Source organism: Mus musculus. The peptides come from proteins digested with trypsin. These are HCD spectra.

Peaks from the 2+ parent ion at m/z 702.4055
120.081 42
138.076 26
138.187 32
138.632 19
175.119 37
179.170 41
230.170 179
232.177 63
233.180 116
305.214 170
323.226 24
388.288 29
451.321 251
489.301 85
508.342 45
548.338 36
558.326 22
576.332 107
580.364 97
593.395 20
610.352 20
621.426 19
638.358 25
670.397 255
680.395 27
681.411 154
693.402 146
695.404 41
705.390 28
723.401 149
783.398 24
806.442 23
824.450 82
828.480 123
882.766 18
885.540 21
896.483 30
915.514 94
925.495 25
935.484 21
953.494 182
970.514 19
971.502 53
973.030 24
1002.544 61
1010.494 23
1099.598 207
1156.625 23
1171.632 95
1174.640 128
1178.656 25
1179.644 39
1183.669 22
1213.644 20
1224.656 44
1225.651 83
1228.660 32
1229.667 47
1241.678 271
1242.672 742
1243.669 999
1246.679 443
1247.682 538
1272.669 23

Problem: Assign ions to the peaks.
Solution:
- y1 +K(+304.21), 451.321
- y2 +E, 580.364
- y3 +T, 681.411
- y4 +F, 828.480
- y5 +S, 915.514
- y6 +S, 1002.544
- b2 +(+304.21)-PS, 489.301
- b3 +S, 576.332
- b4 +F, 723.401
- b5 +T, 824.450
- b6 +E, 953.494
- b3-H2O, 558.326
- b4-H2O, 705.390
- b5-H2O, 806.442
- b6-H2O, 935.484
- a3, 548.338
- a4, 695.404
- a6, 925.495
- prec-H2O²⁺, 693.402
- Imm-F, 120.081
- whole tag, 305.214

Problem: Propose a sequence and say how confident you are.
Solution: (+304.21)-PSSFTEK(+304.21)
How sure: near certain, 99%
Runners-up: none close